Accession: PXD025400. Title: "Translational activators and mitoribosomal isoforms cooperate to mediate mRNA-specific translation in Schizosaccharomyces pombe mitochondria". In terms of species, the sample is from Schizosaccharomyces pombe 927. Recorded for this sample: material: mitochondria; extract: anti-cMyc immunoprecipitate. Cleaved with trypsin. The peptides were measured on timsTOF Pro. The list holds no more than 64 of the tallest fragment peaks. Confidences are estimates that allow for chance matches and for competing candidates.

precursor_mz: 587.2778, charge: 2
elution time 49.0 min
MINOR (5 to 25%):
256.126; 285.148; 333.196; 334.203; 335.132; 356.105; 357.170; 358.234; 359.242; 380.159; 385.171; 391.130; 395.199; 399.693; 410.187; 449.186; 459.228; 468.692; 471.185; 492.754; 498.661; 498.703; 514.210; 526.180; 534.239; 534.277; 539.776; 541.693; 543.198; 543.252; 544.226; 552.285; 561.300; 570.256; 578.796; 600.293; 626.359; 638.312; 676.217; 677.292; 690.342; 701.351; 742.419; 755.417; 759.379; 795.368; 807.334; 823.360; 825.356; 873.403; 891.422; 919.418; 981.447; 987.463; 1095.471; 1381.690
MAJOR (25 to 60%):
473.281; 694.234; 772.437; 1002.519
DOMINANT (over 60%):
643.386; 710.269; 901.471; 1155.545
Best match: QGPNSEDIWK (confidence 0.90)
Modified residues: none; Molecular formula: C51H76N14O18; Precursor error: -4.4 ppm; Matched intensity: 17%; Observed mass: 1172.541 Da; Order taken from the database: Q1-P3, N4-S5, D7-I8, W9-K10
Peak assignments:
333.196	y(2)
561.300	y(4)
690.342	y(5)
891.422	y(7)
759.379	y(6)-H2O
873.403	y(7)-H2O
380.159	b(4)-NH3
710.269	b(7)-H2O
823.360	b(8)-H2O
Likely also present: ATTEEGLNALR [z=2] - y(3) 359.242, y(4) 473.281, y(6) 643.386, y(8) 901.471, y(9) 1002.519